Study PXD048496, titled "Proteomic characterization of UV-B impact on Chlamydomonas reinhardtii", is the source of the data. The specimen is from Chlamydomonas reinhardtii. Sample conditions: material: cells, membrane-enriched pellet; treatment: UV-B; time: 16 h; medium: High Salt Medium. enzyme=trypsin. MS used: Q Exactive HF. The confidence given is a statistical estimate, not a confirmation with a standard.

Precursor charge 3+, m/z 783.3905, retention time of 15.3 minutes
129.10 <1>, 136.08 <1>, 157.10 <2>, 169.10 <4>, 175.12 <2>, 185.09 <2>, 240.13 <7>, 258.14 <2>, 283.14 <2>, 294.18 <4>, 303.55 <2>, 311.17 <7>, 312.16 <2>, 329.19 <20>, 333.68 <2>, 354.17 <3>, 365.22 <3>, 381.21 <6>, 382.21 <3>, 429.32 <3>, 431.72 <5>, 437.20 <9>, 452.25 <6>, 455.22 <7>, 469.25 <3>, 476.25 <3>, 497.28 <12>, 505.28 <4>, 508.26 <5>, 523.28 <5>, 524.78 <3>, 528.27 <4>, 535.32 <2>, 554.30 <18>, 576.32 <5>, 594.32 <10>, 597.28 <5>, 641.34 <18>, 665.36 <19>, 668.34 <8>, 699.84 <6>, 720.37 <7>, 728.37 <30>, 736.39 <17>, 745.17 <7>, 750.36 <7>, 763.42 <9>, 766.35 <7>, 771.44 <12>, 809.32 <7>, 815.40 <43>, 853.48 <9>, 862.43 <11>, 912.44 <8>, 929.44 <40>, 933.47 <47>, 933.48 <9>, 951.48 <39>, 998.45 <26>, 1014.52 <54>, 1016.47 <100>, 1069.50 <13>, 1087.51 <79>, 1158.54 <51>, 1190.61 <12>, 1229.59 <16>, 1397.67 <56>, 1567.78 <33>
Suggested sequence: SPPVAAAAAGSAPAAAASNSSSGPAPGR, 99%
Modifications: none | Elemental formula: C97H158N32O36 | Calculated mass: 2347.1516 Da | Share of listed intensity explained: 71% | Cleavages seen: 20 of 27 | From protein: Uncharacterized protein (CHLRE_04g217933v5, A0A2K3DTG8) | Position in protein: 215-242 | Species: Chlamydomonas reinhardtii | Neutral mass: 2347.150 Da | Residues the ladder does not order: S1-P2, P3-V4, G10-A12, P13-A14, P24-A25, P26-G27
Peak annotations: y1 +R = 175.12; y3 +PG = 329.19; y5 +PA = 497.28; y6 +G = 554.30; y7 +S = 641.34; y8 +S = 728.37; y9 +S = 815.40; y10 +N = 929.44; y11 +S = 1016.47; y12 +A = 1087.51; y13 +A = 1158.54; y14 +A = 1229.59; y16 +PA = 1397.67; b2 +SP = 185.09; b4 +PV = 381.21; b5 +A = 452.25; b6 +A = 523.28; b7 +A = 594.32; b8 +A = 665.36; b9 +A = 736.39; b12 +GSA = 951.48; b15 +PAA = 1190.61; y3-NH3 = 312.16; y11-H2O = 998.45; y12-H2O = 1069.50; b7-H2O = 576.32; b11-H2O = 862.43; b12-H2O = 933.48; a2 = 157.10; AP internal = 169.10; APA internal = 240.13; PPV internal = 294.18; APAA internal = 311.17; PPVA internal = 365.22; PAAAA internal = 382.21